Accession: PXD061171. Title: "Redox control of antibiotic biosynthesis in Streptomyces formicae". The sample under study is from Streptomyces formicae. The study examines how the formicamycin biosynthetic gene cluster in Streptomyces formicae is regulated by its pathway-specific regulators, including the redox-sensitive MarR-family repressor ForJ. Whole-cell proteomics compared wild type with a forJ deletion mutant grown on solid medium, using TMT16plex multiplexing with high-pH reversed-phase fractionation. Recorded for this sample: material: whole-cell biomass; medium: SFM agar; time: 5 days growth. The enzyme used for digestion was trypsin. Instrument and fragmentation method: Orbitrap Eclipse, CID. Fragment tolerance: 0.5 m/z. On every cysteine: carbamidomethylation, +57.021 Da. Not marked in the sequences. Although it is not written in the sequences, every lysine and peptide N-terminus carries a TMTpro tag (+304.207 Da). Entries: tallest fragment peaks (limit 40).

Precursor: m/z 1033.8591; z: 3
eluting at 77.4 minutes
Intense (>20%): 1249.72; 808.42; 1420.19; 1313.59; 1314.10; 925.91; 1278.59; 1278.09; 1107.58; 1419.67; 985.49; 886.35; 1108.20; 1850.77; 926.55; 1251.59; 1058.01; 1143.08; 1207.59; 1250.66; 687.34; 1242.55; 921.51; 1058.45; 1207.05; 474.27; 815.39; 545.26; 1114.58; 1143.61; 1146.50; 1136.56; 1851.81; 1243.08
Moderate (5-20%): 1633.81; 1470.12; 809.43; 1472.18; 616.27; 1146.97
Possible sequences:
1. QFLDIGTGLPTADNTHEVAQAAAPDSR (confidence 0.99)
Mass error: -1.2 ppm; Share of listed intensity explained: 74%; Protein: S-adenosyl methyltransferase (KY5_6583c, A0A291QIR1); Location: 93-119; Taxon: Streptomyces formicae
Peak identities:
- 474.27: y4
- 545.26: y5
- 616.27: y6
- 687.34: y7
- 815.39: y8
- 886.35: y9
- 985.49: y10
- 1114.58: y11
- 1251.59: y12
- 1850.77: y18
- 925.91: y18^2
- 1146.50: y23^2
- 808.42: b4
- 921.51: b5
- 1136.56: b8
- 1249.72: b9
- 1633.81: b13
- 1058.01: b17^2
- 1107.58: b18^2
- 1143.08: b19^2
- 1207.59: b20^2
- 1242.55: b21^2
- 1278.59: b22^2
- 1313.59: b23^2
- 1420.19: b25^2
- 809.43: b4 13C
- 1250.66: b9 13C
- 1851.81: y18 13C